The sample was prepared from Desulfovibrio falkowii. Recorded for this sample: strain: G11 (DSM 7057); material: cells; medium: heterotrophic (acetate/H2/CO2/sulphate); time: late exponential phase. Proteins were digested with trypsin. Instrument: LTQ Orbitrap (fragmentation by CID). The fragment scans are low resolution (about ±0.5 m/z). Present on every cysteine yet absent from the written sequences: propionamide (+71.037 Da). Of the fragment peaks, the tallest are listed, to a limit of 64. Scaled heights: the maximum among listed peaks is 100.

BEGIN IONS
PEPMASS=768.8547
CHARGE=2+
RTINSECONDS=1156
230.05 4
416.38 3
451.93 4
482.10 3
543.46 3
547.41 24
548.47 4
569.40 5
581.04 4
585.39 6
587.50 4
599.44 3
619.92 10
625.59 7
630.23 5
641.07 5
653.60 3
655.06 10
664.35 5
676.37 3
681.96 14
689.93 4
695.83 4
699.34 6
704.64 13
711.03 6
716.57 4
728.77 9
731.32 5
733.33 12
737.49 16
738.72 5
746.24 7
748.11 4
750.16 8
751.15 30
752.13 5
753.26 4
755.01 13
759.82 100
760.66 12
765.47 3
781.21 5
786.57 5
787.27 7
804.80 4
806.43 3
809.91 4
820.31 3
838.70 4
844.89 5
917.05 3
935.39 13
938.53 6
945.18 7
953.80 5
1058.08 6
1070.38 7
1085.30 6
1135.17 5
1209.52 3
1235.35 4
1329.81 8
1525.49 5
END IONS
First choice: EVVDRCPSQCMK [confident]
Molecular formula: C61H105N19O21S3
Monoisotopic mass: 1535.6895 Da
Precursor mass error: +3.5 ppm
Stretches of unproven order: D4-R5, C6-K12
Fragment matches:
  599.44 b5
  655.06 y10++
  704.64 y11++
  746.24 y6-H2O
  759.82 precursor-H2O++
  938.53 y7
  1209.52 y9